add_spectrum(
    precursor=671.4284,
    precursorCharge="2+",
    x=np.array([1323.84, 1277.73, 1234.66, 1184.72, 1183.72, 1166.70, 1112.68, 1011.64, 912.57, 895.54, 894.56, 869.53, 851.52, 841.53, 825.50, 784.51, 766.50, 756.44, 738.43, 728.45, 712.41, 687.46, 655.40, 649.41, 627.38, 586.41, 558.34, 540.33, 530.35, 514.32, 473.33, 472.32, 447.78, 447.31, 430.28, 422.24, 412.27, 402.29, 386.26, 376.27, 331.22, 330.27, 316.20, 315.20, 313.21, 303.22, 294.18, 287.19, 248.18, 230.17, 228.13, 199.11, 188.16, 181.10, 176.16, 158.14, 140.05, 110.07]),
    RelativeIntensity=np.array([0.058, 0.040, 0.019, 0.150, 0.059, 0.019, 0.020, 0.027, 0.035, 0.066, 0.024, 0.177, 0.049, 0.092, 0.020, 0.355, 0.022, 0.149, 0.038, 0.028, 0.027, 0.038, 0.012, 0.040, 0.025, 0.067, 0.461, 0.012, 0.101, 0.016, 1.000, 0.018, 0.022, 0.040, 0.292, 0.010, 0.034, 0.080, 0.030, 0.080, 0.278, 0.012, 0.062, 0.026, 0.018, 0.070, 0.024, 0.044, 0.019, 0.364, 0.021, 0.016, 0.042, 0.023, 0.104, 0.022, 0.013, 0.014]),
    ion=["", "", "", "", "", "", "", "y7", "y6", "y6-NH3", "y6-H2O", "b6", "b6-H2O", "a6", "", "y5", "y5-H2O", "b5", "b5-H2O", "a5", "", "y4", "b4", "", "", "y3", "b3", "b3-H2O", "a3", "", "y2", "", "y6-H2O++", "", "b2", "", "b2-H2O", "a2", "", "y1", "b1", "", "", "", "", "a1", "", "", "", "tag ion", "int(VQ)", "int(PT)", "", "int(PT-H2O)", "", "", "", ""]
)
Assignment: (tmt)-TVQPTIPK(tmt) (confidence 99%)
Modified residues: a TMT 6/10/11-plex tag on the N-terminus and a TMT 6/10/11-plex tag on K8
Elemental formula: C56[13C]8H110N12[15N]2O16
Theoretical neutral mass: 1340.8433 Da
Error: -0.8 ppm
Matched intensity: 80%
Bond coverage: 7 of 7
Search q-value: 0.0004
Source protein: Dedicator of cytokinesis protein 7 (NEMVEDRAFT_v1g241086, A7RW14)
Residues: 108-115
Species: Nematostella vectensis

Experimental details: In terms of species, the sample is from Nematostella vectensis. The sample: material: decellularized mesoglea (extracellular matrix). Protein digestion was performed with trypsin. MS instrument: Q Exactive.